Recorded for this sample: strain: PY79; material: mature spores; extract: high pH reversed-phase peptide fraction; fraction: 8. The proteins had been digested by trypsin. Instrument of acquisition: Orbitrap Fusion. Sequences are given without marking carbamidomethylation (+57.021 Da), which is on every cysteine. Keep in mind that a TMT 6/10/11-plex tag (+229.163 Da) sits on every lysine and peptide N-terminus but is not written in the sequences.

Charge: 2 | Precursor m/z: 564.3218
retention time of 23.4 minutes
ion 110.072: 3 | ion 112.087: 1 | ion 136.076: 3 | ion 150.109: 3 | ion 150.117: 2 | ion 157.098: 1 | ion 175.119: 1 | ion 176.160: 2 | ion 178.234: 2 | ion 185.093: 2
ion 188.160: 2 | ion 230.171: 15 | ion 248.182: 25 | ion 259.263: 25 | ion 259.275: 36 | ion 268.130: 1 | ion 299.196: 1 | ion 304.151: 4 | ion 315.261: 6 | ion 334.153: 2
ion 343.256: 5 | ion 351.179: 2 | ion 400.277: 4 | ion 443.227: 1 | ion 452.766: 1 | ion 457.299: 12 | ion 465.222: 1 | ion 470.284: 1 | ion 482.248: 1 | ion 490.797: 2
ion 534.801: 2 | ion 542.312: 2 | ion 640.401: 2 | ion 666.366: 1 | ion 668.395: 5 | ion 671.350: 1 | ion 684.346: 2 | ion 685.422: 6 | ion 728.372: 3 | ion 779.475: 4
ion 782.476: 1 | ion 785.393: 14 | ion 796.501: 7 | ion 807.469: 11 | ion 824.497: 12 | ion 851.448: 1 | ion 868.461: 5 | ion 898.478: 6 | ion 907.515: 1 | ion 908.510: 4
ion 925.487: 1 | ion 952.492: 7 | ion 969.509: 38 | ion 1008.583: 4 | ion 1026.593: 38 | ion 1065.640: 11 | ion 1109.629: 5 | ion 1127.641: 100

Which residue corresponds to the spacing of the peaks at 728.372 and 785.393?
The gap comes to 57.021. The residue that fits is glycine (G), residue mass 57.021.

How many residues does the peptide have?
9 residues in total.

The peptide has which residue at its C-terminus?
The residue is threonine (T).

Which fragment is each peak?
304.151 y3, 671.350 y6, 728.372 y7, 785.393 y8, 343.256 b1, 400.277 b2, 457.299 b3, 668.395 b5, 824.497 b6, 1008.583 b8, 443.227 y4-NH3, 807.469 b6-NH3, 452.766 b7-NH3^2+, 315.261 a1, 640.401 a5, 796.501 a6, 1127.641 p, 112.087 imm. R-NH3, 230.171 tag ion

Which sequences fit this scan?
{"LGGPNRPST": "99%"}

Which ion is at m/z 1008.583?
The ion b8 accounts for m/z 1008.583: the first 8 residues (LGGPNRPS), charge 1+.